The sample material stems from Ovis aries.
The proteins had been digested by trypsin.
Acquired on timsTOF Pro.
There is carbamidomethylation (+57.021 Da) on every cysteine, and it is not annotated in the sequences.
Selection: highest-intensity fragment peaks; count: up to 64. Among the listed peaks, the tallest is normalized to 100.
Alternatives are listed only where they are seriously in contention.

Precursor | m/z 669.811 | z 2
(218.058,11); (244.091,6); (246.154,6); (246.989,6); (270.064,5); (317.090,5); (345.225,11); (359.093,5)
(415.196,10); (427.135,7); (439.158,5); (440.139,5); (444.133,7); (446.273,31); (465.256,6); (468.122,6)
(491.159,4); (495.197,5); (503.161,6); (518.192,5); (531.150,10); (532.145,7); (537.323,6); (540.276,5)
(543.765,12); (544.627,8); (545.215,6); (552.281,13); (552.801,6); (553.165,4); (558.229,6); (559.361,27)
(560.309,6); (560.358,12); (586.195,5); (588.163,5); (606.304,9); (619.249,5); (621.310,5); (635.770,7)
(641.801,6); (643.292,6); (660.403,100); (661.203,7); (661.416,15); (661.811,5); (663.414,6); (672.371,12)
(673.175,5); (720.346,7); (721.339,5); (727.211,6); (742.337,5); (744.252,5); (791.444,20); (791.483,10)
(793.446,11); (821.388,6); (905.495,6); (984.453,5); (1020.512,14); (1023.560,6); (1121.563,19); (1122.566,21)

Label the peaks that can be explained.
mz,ion
660.403,y6
446.273,y4
559.361,y5
1122.566,y10 isotope
791.444,y7
1121.563,y10
1020.512,y9
552.281,y10-H2O^2+
218.058,b2
345.225,y3
531.150,b5-NH3
661.203,b6-H2O
246.154,y2
905.495,y8
491.159,int CTDN

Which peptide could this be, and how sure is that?
GCTDNMTLTVAR
Confidence: 99%
Lower-ranked matches: none close

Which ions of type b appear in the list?
b2.